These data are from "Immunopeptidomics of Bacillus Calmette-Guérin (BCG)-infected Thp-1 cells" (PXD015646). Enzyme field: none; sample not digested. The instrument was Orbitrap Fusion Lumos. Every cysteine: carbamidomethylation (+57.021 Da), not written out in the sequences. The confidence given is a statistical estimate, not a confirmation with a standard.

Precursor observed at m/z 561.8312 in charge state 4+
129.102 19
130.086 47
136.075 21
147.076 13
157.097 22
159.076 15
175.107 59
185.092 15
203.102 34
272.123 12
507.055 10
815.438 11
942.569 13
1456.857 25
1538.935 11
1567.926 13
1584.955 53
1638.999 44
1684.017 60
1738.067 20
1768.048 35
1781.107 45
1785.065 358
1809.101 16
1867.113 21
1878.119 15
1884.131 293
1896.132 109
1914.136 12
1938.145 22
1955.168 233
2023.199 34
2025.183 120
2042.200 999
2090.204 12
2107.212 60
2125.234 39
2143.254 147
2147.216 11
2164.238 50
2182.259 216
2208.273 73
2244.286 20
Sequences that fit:
- TTSAVTVKSAIRRLKELKDQ 90%
Formula: C96H174N30O31 | Calculated mass: 2243.2961 Da | Precursor error: -0.2 ppm | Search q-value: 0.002 | Measured neutral mass: 2243.296 Da | Order not fixed by the main ion series: S9-D19
Marked peaks: 147.076 is y1, 159.076 is int. SA, 175.107 is a2, 185.092 is b2-18, 203.102 is b2, 272.123 is b3-18, 942.569 is y16^2, 1456.857 is y12, 1567.926 is y13-17, 1584.955 is y13, 1684.017 is y14, 1768.048 is y15-17, 1785.065 is y15, 1867.113 is y16-17, 1884.131 is y16, 1938.145 is y17-17, 1955.168 is y17, 2025.183 is y18-17, 2042.200 is y18, 2125.234 is y19-18, 2143.254 is y19, 2244.286 is prec